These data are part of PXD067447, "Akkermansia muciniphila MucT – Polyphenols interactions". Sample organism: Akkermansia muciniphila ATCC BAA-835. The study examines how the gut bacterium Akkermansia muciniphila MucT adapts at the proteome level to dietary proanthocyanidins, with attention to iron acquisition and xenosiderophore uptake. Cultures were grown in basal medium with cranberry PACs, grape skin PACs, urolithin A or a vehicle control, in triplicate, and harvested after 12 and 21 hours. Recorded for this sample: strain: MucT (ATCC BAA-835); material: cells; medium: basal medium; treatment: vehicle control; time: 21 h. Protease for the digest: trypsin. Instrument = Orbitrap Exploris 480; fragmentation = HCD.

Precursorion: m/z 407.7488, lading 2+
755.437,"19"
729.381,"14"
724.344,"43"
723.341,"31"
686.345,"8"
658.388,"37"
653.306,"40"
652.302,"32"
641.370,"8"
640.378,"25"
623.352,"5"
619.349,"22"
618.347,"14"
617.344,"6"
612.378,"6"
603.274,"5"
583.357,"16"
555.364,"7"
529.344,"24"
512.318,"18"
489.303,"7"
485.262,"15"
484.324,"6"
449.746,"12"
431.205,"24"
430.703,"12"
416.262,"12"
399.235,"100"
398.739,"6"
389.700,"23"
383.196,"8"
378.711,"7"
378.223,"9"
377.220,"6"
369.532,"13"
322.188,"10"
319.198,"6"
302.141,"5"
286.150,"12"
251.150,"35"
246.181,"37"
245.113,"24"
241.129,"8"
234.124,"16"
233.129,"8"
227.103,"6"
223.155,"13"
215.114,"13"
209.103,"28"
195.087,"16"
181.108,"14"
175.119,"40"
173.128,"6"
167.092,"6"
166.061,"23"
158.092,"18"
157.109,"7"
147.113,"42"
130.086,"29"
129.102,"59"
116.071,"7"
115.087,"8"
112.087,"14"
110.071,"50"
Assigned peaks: 175.119 y1 | 416.262 y4 | 529.344 y5 | 658.388 y6 | 286.150 b2 | 399.235 b3 | 512.318 b4 | 583.357 b5 | 640.378 b6 | 157.109 y1-H2O | 158.092 y1-NH3 | 215.114 y2-NH3 | 623.352 b6-NH3 | 484.324 a4 | 555.364 a5 | 612.378 a6 | 398.739 p-H2O(2+) | 112.087 immonium R-NH3
Putative peptide: RELLAGR
Confidence: firm, 99%
Mods: none
Formula: C34H63N13O10
Calculated mass: 813.4821 Da
Precursor error: +1.2 ppm
Backbone bonds with an ion: 6 of 6
Protein match: Methyltransferase (Amuc_0475, B2UNU3)
Protein positions: 104-110
Taxon: Akkermansia muciniphila